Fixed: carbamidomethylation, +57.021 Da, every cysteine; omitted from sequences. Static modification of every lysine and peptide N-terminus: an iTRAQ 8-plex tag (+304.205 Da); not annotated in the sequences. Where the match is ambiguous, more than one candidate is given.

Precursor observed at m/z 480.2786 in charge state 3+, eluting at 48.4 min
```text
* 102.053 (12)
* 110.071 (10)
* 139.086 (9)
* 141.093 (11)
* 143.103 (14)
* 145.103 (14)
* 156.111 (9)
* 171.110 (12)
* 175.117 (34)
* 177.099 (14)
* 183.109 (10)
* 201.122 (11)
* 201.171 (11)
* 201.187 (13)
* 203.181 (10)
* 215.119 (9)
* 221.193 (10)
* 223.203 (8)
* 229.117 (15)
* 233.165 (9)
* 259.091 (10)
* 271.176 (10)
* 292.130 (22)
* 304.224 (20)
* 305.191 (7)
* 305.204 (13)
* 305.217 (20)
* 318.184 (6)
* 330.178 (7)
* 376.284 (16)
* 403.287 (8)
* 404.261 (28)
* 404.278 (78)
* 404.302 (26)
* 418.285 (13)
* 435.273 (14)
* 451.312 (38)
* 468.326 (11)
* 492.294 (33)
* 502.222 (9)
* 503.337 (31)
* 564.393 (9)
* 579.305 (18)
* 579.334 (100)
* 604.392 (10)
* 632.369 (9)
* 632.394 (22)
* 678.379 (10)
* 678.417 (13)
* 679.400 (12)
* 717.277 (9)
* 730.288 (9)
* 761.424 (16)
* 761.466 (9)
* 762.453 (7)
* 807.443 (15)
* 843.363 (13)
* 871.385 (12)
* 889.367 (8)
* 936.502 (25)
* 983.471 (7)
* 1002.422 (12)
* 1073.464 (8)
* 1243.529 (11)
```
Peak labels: 175.117 [y1]; 271.176 [y2-NH3]; 292.130 [internal SGF]; 318.184 [internal GFL]; 376.284 [a1]; 404.278 [b1]; 435.273 [y3]; 492.294 [y4]; 579.334 [y5]; 604.392 [a3]; 632.394 [b3]; 761.424 [b4]; 807.443 [y7]
Match: VVEEVSGFLR [0.99]
Monoisotopic mass: 1437.8134 Da; Precursor error: +0.4 ppm; Share of listed intensity explained: 37%; Bonds covered: 7 of 9; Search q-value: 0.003; Precursor neutral mass: 1437.814 Da; Residues the ladder does not order: V2-E3, F8-L9

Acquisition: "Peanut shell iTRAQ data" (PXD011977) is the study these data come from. Organism of origin: Arachis hypogaea. Conditions of this sample: run type: fraction series; material: shell; extract: high-pH reversed-phase peptide fraction; itraq channels: mixed treatment conditions. Enzyme: trypsin. The instrument in this experiment was TripleTOF 5600.